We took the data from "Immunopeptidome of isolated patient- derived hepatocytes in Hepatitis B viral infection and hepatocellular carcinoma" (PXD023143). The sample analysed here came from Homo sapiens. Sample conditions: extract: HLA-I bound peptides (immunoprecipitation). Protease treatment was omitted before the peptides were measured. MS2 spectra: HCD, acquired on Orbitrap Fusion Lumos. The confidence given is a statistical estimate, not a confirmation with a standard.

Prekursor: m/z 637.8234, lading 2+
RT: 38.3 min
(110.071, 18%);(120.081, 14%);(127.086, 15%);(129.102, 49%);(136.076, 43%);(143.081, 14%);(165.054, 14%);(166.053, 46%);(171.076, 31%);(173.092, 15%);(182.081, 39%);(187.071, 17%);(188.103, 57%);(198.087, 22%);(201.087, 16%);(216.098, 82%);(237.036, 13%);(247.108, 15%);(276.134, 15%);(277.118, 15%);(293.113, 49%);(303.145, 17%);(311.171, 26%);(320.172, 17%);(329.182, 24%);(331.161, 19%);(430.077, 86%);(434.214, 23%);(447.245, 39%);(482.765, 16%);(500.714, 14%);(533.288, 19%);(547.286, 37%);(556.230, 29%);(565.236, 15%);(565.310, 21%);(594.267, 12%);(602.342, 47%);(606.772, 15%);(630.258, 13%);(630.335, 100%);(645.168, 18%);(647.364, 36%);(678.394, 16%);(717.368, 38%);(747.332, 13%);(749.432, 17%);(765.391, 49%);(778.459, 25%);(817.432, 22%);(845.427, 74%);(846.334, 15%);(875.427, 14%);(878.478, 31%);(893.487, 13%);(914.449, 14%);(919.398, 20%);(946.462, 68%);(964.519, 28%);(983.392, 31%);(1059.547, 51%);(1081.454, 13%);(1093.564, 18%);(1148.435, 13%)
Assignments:
110.071,imm H
136.076,imm Y
182.081,y1
188.103,a2
198.087,b2-H2O
216.098,b2
293.113,y2-H2O
311.171,b3-H2O
329.182,b3
447.245,b8++
482.765,b9++
547.286,b10++
647.364,b6-H2O
747.332,y6
778.459,b7
875.427,y7
893.487,b8
946.462,y8
964.519,b9
1059.547,y9
1093.564,b10
Likeliest peptide: NTIAKHIDAEY
ID confidence: high, 99%
Mods: none
Elemental formula: C56H87N15O19
Monoisotopic mass: 1273.6303 Da
Source protein: Short/branched chain specific acyl-CoA dehydrogenase, mitochondrial (ACADSB, P45954)
Position in protein: 422-432
Neutral mass: 1273.632 Da
Probable co-eluting peptide: KYM[Oxidation]EDYHQF, 2+, precursor 638.77. Ions: y4 594.267, b6 846.334, b7 983.392, y8 1148.435